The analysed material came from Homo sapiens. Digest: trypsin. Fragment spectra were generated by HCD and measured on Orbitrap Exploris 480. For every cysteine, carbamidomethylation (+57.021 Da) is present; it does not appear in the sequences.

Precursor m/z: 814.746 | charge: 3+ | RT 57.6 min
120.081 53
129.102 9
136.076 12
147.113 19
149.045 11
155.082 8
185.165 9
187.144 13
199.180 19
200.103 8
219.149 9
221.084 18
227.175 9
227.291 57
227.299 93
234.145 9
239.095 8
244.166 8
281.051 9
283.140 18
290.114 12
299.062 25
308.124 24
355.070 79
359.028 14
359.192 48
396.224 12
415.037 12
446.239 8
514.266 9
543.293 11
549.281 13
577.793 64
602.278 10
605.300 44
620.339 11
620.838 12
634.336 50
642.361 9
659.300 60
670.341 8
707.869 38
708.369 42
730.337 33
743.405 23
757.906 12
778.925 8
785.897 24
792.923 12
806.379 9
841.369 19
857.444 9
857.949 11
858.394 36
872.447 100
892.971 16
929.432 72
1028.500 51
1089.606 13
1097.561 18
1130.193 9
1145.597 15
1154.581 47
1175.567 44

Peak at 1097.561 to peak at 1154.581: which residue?
Observed 57.020, residue mass 57.021, matched to glycine (G).

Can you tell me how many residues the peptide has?
Residues: 25.

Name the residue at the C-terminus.
That is lysine (K).

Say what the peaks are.
mz,ion
872.447,b8
929.432,y10
577.793,b12^2
659.300,y7
120.081,imm. F
1028.500,y11
634.336,b13^2
359.192,y3
1154.581,b12
1175.567,y12
708.369,b14^2 isotope
707.869,b14^2
858.394,y9
730.337,y8
785.897,y17^2
743.405,b7
841.369,y9-17
147.113,y1
1097.561,b11
283.140,PGAG internal
549.281,b11^2
792.923,b16^2
396.224,PGAGL internal
543.293,PGAGLF internal
602.278,y6
129.102,y1-18
200.103,AQ internal
155.082,PG internal
446.239,FVAQ internal

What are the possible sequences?
SSRGLELEPGAGLFVAQAGGADPDK
Posterior probability: 99%

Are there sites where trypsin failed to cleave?
Cleavage did not occur after R3; the total is 1.